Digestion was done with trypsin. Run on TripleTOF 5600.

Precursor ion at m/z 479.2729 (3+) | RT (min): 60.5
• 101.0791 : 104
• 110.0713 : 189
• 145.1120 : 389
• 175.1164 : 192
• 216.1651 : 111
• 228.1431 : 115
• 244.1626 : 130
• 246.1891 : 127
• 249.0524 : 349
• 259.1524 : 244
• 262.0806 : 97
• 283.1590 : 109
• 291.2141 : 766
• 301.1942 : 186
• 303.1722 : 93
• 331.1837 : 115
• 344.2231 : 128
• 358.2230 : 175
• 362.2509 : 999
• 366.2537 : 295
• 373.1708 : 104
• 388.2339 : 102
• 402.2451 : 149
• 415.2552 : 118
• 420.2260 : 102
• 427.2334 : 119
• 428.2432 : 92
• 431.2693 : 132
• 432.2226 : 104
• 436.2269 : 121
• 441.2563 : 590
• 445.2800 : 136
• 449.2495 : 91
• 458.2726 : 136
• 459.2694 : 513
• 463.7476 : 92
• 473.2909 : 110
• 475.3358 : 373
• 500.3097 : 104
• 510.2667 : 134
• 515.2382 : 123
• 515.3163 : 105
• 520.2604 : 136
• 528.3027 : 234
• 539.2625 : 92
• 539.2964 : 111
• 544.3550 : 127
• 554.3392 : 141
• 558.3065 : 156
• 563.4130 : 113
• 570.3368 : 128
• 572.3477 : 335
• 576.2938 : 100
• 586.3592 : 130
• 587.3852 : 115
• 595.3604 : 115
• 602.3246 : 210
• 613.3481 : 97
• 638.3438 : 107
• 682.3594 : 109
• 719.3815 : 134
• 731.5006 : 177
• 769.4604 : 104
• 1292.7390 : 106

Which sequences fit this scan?
(itraq4)-VNTLM(ox)NQIAK(itraq4) (0.98)

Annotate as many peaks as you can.
mz,ion
291.21,y1
358.22,b2
362.25,y2
431.27,a3
441.26,b3-H2O
459.27,b3
475.34,y3
544.36,a4
554.34,b4-H2O
572.35,b4
586.36,y4-NH3
719.38,b5

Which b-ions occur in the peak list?
b2, b3, b4 and b5.

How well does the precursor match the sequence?
Referenced to the computed m/z of 479.2775, the error is -9.7 ppm.

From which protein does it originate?
Cytochrome C552 (DN052_11970, A0A2W1K3C0), residues 204 to 213.